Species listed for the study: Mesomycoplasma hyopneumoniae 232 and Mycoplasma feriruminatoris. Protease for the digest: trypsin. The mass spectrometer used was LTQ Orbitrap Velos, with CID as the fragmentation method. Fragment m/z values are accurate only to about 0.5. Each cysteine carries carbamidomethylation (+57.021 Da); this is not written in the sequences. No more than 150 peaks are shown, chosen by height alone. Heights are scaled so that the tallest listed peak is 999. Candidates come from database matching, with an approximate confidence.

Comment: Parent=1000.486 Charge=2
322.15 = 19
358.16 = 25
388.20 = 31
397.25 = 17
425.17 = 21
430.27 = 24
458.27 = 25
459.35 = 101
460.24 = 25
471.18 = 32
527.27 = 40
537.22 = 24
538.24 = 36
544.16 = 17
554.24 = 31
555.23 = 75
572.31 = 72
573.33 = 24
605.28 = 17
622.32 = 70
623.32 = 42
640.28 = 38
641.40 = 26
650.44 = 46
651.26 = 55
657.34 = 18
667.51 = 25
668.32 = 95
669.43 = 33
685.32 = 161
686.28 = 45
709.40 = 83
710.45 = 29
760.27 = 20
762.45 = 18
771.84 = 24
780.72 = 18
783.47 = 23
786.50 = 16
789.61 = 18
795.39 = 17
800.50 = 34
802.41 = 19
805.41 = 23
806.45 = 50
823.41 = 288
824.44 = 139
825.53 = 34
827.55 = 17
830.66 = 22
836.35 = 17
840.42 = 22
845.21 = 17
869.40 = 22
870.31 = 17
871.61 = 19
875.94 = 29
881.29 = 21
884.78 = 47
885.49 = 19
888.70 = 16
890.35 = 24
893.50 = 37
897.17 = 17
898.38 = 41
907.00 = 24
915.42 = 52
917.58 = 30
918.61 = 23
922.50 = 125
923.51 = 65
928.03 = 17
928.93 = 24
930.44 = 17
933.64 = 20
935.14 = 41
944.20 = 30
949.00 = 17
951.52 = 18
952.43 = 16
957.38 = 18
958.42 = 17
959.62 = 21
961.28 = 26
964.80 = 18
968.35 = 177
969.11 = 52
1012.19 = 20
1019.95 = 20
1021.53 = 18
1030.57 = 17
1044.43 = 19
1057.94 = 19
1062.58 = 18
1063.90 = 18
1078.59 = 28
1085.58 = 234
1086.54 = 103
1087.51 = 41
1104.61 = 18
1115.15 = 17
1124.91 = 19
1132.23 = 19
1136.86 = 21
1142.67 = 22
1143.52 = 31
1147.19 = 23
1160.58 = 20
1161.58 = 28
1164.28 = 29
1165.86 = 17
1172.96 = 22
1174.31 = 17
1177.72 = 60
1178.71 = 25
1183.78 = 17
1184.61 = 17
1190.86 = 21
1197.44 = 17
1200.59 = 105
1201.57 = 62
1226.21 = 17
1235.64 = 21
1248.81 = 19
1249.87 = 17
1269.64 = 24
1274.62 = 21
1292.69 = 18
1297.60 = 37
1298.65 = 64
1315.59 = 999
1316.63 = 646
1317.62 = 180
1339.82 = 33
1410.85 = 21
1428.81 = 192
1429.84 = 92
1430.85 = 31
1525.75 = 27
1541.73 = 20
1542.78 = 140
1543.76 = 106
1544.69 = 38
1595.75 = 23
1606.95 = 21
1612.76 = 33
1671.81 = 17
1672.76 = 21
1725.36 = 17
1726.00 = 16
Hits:
#1 ITNENIN(deam)DYVNSYALQK, probability 99%
Modified residues: deamidation on N7
Formula: C87H134N22O32
Calculated monoisotopic mass: 1998.9535 Da
Matched intensity: 63%
Source protein: Mannnose-6 phosphate isomerase (pmi, Q600G3)
Position in protein: 142-158
Taxon: Mesomycoplasma hyopneumoniae
Measured neutral mass: 1998.957 Da
Order taken from the database: I1-E4, L15-K17
Ion assignments:
  388.20 y3
  459.35 y4
  622.32 y5
  709.40 y6
  823.41 y7
  922.50 y8
  1085.58 y9
  1200.59 y10
  1315.59 y11
  1428.81 y12
  1542.78 y13
  458.27 b4
  572.31 b5
  685.32 b6
  800.50 b7
  915.42 b8
  1078.59 b9
  1541.73 b13
  1612.76 b14
  805.41 y7-H2O
  806.45 y7-NH3
  1297.60 y11-H2O
  1298.65 y11-NH3
  1525.75 y13-NH3
  554.24 b5-H2O
  555.23 b5-NH3
  668.32 b6-NH3
  783.47 b7-NH3
  898.38 b8-NH3
  1160.58 b10-NH3
  1274.62 b11-NH3
  1595.75 b14-NH3
  430.27 a4
  460.24 y4 iso1
  573.33 b5 iso1
  669.43 b6-NH3 iso1
  686.28 b6 iso1
  710.45 y6 iso1
  824.44 y7 iso1
  923.51 y8 iso1
  1086.54 y9 iso1
  1201.57 y10 iso1
  1316.63 y11 iso1
  1429.84 y12 iso1
  1543.76 y13 iso1